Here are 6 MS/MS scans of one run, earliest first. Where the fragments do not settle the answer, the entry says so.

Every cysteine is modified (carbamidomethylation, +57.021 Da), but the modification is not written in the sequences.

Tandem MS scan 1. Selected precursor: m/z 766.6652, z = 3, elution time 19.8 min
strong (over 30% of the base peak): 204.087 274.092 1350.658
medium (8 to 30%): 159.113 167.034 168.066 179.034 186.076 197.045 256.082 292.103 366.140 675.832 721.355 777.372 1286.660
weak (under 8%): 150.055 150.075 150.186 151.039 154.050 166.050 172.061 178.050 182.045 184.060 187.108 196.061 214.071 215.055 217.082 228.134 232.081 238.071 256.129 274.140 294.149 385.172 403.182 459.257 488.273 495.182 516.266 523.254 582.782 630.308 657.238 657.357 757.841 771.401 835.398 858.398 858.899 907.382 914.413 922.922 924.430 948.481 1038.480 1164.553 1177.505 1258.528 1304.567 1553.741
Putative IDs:
#1 SVSEINPTTQM(+15.99)K with O-linked sugar of composition HexNAc1Hex1NeuAc2 (+947.323 Da); the site is not settled, strong
Peak labels: 159.113 a2, 168.066 ox HexNAc-2H2O, 186.076 ox HexNAc-H2O, 187.108 b2, 204.087 ox HexNAc, 217.082 int SE, 228.134 int IN, 256.129 b3-H2O, 274.092 ox NeuAc-H2O, 274.140 b3, 292.103 ox NeuAc, 294.149 y2, 366.140 ox HexHexNAc, 385.172 b4-H2O, 403.182 b4, 459.257 y4-CH4SO, 488.273 a5, 516.266 b5, 523.254 y4, 582.782 y10(2+), 630.308 b6, 657.238 ox HexHexNAcNeuAc, 657.357 y6-CH4SO, 675.832 Y0(2+), 721.355 y6, 771.401 y7-CH4SO, 777.372 Y1(2+), 835.398 y7, 948.481 y8, 1164.553 y10, 1350.658 Y0, 1553.741 Y1

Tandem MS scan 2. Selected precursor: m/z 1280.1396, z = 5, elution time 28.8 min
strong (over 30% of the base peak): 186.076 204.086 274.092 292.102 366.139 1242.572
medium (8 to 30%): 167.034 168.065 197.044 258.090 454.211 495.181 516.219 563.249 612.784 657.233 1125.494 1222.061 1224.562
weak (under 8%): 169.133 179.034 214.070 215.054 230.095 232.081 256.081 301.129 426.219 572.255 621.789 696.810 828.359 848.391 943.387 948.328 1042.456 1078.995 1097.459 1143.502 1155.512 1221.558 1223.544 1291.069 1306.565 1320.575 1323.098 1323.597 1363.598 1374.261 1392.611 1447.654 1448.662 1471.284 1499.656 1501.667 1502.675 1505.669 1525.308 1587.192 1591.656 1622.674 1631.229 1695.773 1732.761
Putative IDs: unidentified

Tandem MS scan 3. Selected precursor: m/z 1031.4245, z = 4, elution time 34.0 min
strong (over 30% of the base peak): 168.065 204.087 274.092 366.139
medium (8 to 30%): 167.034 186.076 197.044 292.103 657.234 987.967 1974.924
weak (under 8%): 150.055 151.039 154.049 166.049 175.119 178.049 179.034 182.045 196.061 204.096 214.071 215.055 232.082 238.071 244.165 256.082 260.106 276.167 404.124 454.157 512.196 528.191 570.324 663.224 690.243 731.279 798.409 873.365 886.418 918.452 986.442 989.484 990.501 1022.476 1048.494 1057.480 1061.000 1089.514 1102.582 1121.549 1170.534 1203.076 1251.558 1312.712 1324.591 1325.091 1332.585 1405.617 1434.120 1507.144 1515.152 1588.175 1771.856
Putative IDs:
#1 VCQDCPLLAPLN(+2350.83)DTR, strong
Peak labels: 168.065 ox HexNAc-2H2O, 175.119 y1, 186.076 ox HexNAc-H2O, 204.087 ox HexNAc, 260.106 b2, 274.092 ox NeuAc-H2O, 276.167 y2, 292.103 ox NeuAc, 366.139 ox HexHexNAc, 404.124 int CQD, 512.196 ox HexHexNAcFuc, 528.191 ox Hex2HexNAc, 657.234 ox HexHexNAcNeuAc, 663.224 b5, 873.365 b7, 986.442 b8, 987.967 Y1(2+), 1057.480 b9, 1061.000 Y1+Fuc(2+), 1089.514 Y2(2+), 1170.534 Y3(2+), 1251.558 Y4(2+), 1332.585 Y5(2+), 1771.856 Y0, 1974.924 Y1

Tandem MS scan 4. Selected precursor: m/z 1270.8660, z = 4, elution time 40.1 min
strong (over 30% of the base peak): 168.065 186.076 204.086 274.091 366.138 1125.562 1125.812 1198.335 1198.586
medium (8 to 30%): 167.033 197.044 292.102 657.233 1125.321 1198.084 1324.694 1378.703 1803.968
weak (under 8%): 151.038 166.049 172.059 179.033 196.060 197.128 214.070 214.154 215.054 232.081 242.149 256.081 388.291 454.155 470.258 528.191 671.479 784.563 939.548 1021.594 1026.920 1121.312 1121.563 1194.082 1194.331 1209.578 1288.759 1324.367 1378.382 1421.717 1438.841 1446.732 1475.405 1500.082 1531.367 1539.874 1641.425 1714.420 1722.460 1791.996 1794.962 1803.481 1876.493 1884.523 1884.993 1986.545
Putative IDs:
#1 QLVEIEKVVLHPN(+2204.77)YSQVDIGLIKLK, strong
Peak labels: 168.065 ox HexNAc-2H2O, 186.076 ox HexNAc-H2O, 204.086 ox HexNAc, 214.154 a2, 242.149 b2, 274.091 ox NeuAc-H2O, 292.102 ox NeuAc, 366.138 ox HexHexNAc, 388.291 y3, 470.258 b4, 528.191 ox Hex2HexNAc, 657.233 ox HexHexNAcNeuAc, 671.479 y6, 784.563 y7, 939.548 b8, 1021.594 b9-NH3, 1026.920 Y1(3+), 1288.759 b11, 1539.874 Y1(2+), 1641.425 Y2(2+)

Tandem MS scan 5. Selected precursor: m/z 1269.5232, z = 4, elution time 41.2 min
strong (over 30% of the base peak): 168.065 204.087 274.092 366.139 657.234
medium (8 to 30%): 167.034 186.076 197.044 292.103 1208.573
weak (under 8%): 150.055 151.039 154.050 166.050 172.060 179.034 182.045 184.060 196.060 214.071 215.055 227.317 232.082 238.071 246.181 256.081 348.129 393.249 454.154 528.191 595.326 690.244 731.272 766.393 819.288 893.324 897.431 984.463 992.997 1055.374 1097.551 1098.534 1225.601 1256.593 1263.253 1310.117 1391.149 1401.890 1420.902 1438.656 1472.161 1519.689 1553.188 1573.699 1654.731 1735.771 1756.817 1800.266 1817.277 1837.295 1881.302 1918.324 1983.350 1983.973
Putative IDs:
#1 TLN(+2861.00)QSSDELQLSMGNAMFVK selected as M+1, strong
Peak labels: 168.065 ox HexNAc-2H2O, 186.076 ox HexNAc-H2O, 204.087 ox HexNAc, 246.181 y2, 274.092 ox NeuAc-H2O, 292.103 ox NeuAc, 366.139 ox HexHexNAc, 393.249 y3, 528.191 ox Hex2HexNAc, 595.326 y5, 657.234 ox HexHexNAcNeuAc, 766.393 y7, 897.431 y8, 984.463 y9, 1097.551 y10, 1208.573 y11-NH3, 1225.601 y11, 1310.117 Y2(2+), 1391.149 Y3(2+), 1472.161 Y4(2+), 1553.188 Y5(2+), 1756.817 y16

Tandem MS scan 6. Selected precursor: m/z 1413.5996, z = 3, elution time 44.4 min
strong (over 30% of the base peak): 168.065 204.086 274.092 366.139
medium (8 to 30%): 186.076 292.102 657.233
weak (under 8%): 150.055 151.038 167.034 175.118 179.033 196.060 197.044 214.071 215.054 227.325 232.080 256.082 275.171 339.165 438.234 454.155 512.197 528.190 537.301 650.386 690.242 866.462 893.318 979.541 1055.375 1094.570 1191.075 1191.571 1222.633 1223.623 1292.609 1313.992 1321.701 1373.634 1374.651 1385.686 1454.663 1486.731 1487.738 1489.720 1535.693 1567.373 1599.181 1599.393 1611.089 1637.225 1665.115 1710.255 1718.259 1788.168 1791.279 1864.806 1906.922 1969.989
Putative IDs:
#1 SLTFN(+2059.73)ETYQDISELVYGAK selected as M+1, strong
Peak labels: 168.065 ox HexNAc-2H2O, 186.076 ox HexNAc-H2O, 204.086 ox HexNAc, 274.092 ox NeuAc-H2O, 275.171 y3, 292.102 ox NeuAc, 366.139 ox HexHexNAc, 438.234 y4, 512.197 ox HexHexNAcFuc, 528.190 ox Hex2HexNAc, 537.301 y5, 650.386 y6, 657.233 ox HexHexNAcNeuAc, 866.462 y8, 979.541 y9, 1094.570 y10, 1191.075 Y1(2+), 1191.571 Y1(2+) iso1, 1222.633 y11, 1292.609 Y2(2+), 1373.634 Y3(2+), 1385.686 y12, 1454.663 Y4(2+), 1486.731 y13, 1487.738 y13 iso1, 1535.693 Y5(2+)

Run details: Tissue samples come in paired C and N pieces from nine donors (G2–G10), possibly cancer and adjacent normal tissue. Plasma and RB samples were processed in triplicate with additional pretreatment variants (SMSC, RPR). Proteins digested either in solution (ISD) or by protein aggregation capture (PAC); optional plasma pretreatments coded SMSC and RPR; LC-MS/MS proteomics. Recorded for this sample: material: plasma. Enzyme: trypsin. The fragmentation method was HCD.